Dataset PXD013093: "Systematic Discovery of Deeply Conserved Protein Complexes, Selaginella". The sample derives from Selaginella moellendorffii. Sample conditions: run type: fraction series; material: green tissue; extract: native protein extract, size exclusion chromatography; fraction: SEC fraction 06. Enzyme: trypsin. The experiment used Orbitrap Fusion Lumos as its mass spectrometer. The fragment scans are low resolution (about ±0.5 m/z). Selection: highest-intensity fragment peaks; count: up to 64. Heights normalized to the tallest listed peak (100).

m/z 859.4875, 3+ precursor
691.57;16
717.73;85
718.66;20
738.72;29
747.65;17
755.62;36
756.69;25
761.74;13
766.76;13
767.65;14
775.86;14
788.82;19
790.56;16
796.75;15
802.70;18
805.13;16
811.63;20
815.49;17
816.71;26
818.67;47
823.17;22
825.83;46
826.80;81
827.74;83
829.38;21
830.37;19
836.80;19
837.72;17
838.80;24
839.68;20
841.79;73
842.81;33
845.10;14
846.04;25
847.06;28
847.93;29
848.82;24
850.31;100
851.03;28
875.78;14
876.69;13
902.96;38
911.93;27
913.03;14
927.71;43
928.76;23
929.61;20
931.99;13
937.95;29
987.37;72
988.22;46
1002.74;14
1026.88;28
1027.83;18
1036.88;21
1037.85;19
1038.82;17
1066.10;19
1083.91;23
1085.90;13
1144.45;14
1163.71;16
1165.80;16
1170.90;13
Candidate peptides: {"VNEVKPAVNTLAAVSGVTAPVVAVDR": 0.90}
Mods: none | Explained intensity: 20% | Backbone bonds with an ion: 8 of 25 | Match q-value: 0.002 | Order not shown by the fragments: V1-L11, A12-V14, P20-V24, D25-R26
Annotation: 755.62 = y7, 826.80 = y8, 927.71 = y9, 1026.88 = y10, 1083.91 = y11, 1170.90 = y12, 1165.80 = b11, 747.65 = b15++, 825.83 = b17++, 1144.45 = b24++, 928.76 = y9 isotope, 1027.83 = y10 isotope